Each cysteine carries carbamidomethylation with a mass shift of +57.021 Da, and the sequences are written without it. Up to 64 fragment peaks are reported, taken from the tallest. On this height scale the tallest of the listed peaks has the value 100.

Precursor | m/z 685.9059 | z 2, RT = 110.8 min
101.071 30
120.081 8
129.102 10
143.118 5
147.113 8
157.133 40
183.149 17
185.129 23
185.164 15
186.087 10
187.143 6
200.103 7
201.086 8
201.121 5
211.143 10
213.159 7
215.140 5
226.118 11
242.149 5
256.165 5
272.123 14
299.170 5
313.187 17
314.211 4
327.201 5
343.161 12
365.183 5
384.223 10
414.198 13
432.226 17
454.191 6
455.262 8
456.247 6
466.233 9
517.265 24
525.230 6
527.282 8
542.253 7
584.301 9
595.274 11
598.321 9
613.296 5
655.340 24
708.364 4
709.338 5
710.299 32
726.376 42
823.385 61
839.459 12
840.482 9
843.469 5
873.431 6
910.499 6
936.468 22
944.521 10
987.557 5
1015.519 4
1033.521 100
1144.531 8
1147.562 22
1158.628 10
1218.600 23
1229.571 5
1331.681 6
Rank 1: VITLTNALLPGMK, high
Modified residues: none
Elemental formula: C62H111N15O17S
Calculated mass: 1369.8003 Da
Intensity explained: 9%
Bond coverage: 6 of 12
Observed mass: 1369.797 Da
Peak labels: y1 at 147.113, y4 at 432.226, y8 at 843.469, y9 at 944.521, b2 at 213.159, b3 at 314.211, y1-H2O at 129.102, a2 at 185.164
Another precursor seems to contribute: ALQAAEAAIANPLLDETSMK [z=3] - b2 at 185.129, b3 at 313.187, y3 at 365.183, b4 at 384.223, b5 at 455.262, y4 at 466.233, b6 at 584.301, y5 at 595.274, b7 at 655.340, y6 at 710.299, b8 at 726.376, y7 at 823.385, b9 at 839.459, b10 at 910.499, y8 at 936.468, y9 at 1033.521, y10 at 1147.562, y11 at 1218.600, y12 at 1331.681

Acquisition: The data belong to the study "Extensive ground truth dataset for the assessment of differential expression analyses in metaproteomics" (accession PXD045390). Digestion protease: trypsin. Fragmentation by HCD; spectra measured on Orbitrap Exploris 480.